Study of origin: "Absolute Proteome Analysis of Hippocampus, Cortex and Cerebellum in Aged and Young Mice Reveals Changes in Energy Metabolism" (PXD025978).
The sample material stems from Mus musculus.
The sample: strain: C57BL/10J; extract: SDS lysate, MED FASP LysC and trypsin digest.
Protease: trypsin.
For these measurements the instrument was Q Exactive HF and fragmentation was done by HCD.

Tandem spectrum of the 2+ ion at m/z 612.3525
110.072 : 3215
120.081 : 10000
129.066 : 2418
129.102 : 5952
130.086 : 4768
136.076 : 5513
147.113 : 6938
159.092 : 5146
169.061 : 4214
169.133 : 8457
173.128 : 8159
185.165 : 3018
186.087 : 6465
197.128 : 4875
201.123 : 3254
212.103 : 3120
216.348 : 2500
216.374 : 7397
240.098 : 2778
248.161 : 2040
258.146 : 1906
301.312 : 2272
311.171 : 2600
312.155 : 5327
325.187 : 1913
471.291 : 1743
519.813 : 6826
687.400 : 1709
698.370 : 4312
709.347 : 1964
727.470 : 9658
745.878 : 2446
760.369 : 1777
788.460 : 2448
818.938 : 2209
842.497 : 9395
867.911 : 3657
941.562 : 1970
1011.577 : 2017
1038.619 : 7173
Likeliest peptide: GQPVDPASVLLK [probable, 90%]
Chemical formula: C55H94N14O17
Calculated monoisotopic mass: 1222.6921 Da
Mass error: -1.4 ppm
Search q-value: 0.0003
Species: Mus musculus
Residues the ladder does not order: G1-Q2, P6-L11
Annotated peaks: y1-H2O 129.10, y1-NH3 130.09, y1 147.11, b2-NH3 169.06, b2 186.09, int. ASV 258.15, int. PVD 312.16, int. QPV 325.19, y9^2 471.29, y10^2 519.81, y7 727.47, y8 842.50, y9 941.56, y10 1038.62